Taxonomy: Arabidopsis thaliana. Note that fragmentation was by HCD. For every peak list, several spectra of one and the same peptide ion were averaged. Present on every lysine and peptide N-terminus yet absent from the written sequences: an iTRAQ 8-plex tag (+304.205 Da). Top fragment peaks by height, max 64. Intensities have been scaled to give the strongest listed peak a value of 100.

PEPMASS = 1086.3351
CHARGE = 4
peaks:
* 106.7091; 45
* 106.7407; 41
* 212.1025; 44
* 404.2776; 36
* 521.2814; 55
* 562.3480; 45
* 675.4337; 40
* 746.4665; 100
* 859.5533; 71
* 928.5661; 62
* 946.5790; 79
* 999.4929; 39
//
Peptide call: VASIALSPNVSAQIFMGLMVNPPKPGDISYDQFAR
Reliability: tentative, 60%
Labelled peaks:
b5	746.4665
b7	946.5790
b6	859.5533
b7-H2O	928.5661
y4	521.2814
b3	562.3480
PN internal	212.1025
b4	675.4337
y8	999.4929
b1	404.2776